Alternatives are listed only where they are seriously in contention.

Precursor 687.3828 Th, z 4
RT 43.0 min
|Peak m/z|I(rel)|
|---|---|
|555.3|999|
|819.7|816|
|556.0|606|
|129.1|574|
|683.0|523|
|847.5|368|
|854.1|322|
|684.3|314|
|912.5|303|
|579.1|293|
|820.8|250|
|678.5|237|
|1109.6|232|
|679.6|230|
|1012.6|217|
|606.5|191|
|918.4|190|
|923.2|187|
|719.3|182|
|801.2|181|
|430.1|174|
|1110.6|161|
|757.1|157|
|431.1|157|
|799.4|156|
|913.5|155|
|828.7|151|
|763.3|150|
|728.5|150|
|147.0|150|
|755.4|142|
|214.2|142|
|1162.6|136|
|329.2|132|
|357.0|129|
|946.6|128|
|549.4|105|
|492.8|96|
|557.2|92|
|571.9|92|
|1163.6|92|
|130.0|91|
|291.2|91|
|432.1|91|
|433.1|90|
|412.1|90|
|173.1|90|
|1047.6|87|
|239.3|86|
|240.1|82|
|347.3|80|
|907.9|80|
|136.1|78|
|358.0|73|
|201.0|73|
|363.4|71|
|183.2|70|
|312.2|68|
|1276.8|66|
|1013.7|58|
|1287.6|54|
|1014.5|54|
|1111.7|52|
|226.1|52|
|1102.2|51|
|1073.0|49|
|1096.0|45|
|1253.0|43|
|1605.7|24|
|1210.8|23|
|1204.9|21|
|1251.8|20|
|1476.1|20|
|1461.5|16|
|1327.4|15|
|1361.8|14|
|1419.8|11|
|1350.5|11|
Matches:
* RIEAEEAIKGLNGQKPPGATEPITVK [99%]
Modifications: none
Elemental formula: C120H204N34O39
Monoisotopic mass: 2745.5025 Da
Share of listed intensity explained: 51%
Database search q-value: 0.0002
Neutral mass: 2745.502 Da
Residues whose order the peaks leave open: R1-E6, N12-Q14, P17-G18, A19-E21, T24-V25
Fragment assignments:
* 555.3 = y11++
* 819.7 = b15++
* 129.1 = a1+ or y1-H2O+
* 683.0 = precursor-H2O++++
* 854.1 = y17++
* 912.5 = b8+
* 579.1 = b16+++
* 1109.6 = y11+
* 1012.6 = y10+
* 918.4 = y18++
* 430.1 = y8++
* 1110.6 = y11+ isotope
* 799.4 = b7+
* 913.5 = b8+ isotope
* 763.3 = b22+++
* 728.5 = b6+
* 147.0 = y1+
* 755.4 = b14++
* 329.2 = y3-H2O+
* 549.4 = b10++
* 347.3 = y3+
* 1013.7 = y10+ isotope
* 1096.0 = b21++
* 1210.8 = b11+

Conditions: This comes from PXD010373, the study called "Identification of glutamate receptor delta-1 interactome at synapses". The sample was prepared from Mus musculus. Protein cleavage by trypsin. Spectra from Orbitrap Fusion Lumos, fragmentation method HCD. MS2 resolution: low (0.5 m/z tolerance).